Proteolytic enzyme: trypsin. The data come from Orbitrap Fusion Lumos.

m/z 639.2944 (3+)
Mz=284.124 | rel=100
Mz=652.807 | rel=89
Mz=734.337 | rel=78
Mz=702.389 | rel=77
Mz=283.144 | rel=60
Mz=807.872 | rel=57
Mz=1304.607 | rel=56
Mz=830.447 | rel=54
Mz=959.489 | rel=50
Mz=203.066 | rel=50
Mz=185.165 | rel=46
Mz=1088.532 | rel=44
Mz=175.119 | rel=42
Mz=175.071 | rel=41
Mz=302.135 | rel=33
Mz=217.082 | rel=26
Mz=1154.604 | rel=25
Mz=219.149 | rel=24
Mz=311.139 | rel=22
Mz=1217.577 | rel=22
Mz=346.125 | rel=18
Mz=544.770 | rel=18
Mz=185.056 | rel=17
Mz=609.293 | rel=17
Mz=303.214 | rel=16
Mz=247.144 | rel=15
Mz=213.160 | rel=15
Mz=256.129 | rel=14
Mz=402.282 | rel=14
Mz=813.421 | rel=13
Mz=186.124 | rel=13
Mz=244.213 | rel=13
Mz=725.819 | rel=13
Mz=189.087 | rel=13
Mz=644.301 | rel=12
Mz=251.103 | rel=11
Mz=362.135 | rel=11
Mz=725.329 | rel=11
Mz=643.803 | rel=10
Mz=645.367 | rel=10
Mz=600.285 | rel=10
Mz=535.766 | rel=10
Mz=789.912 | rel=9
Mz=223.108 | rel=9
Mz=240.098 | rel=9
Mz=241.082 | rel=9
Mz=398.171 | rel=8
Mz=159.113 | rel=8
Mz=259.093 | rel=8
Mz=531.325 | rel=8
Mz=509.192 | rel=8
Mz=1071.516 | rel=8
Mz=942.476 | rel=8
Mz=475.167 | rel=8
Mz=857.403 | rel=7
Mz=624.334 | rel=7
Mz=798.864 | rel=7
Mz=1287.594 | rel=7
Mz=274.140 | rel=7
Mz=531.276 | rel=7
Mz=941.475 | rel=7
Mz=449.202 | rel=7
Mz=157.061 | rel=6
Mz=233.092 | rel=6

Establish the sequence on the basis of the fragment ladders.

A neutral mass of 1914.861 Da follows from the precursor at m/z 639.2944 with charge 3+.

y series, C-terminal end first, starting from the mass of water plus a proton (19.018):
y1 175.119: +156.101 = R
y2 303.214: +128.095 = K
y3 402.282: +99.068 = V
y4 531.325: +129.043 = E
y5 645.367: +114.042 = N
y6 702.389: +57.022 = G
y7 830.447: +128.058 = Q
y8 959.489: +129.042 = E
y9 1088.532: +129.043 = E
y10 1217.577: +129.045 = E
y11 1304.607: +87.030 = S
Subtract the last y ion from the whole peptide (MH+): 611.26 = a stretch of undetermined residues

b ladder as read from the N-terminus, with a proton (1.007) as the base:
b2 203.066: +202.059 = perhaps A + M, or D + S (order unknown)
b3 302.135: +99.069 = V
b4 449.202: +147.067 = F

Joining the ladders at b 449.202 and y 1304.607: 163.07 = Y

These singly charged ions give only part of the sequence: <202.059>VFYSEEEQGNEVKR.

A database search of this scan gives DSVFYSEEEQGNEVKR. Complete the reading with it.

The gap of 202.059 is DS, calculated 202.059.
Its calculated mass is 1914.860 Da, and the precursor gives 1914.861.

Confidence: high
Explained peaks:
284.124: b3-H2O
652.807: y11++
734.337: y12++
702.389: y6
283.144: internal FY-CO
807.872: y13++
1304.607: y11
830.447: y7
959.489: y8
203.066: b2
1088.532: y9
175.119: y1
175.071: a2
302.135: b3
217.082: internal SE
219.149: internal VF-CO
311.139: internal FY
1217.577: y10
346.125: internal SEE
544.770: y9++
185.056: b2-H2O
609.293: y10++
303.214: y2
247.144: internal VF
402.282: y3
813.421: y7-NH3
725.819: y12-NH3++
189.087: internal SE-CO
644.301: y11-H2O++ isotope
251.103: internal YS
725.329: y12-H2O++
643.803: y11-H2O++
645.367: y5
600.285: y10-H2O++
535.766: y9-H2O++
223.108: internal YS-CO
241.082: internal EE-H2O
398.171: internal FYS
259.093: internal EE
531.325: y4
942.476: y8-H2O isotope
475.167: internal SEEE
857.403: y14++
798.864: y13-H2O++
274.140: a3
941.475: y8-H2O
449.202: b4
233.092: internal YS-H2O